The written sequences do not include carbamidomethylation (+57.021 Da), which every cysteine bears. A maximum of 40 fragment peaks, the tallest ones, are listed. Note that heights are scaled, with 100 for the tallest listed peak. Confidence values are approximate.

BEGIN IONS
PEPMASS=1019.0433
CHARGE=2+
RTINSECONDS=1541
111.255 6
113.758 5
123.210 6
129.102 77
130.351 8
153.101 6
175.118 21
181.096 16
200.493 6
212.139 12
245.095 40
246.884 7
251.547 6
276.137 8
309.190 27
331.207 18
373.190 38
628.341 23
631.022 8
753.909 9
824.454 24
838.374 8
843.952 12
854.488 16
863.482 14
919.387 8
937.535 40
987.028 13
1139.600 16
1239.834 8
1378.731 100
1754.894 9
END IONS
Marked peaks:
  175.118 y1 +R
  331.207 y3 +GV
  628.341 y6 +PAE
  824.454 y8 +PV
  937.535 y9 +L
  1139.600 y11 +SD
  1378.731 y14 +PAA
  753.909 b15²⁺
  245.095 int. PM(ox)
  276.137 int. M(ox)K
  373.190 int. KPM(ox)
Candidate: ASKPM(ox)KPAASDLPVPAEGVR
Probability correct: 90%
Modifications: oxidation on M5
Molecular formula: C88H149N25O28S
Share of listed intensity explained: 55%
Backbone bonds with an ion: 8 of 19
Protein's organism: Mus musculus
Measured neutral mass: 2036.072 Da
Stretches of unproven order: A1-K6, P7-A9, S10-D11, P13-V14, A16-E17, G18-V19

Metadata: The sample derives from Mus musculus. The peptides come from proteins digested with trypsin. Precursors were fragmented using HCD; instrument: Q Exactive HF.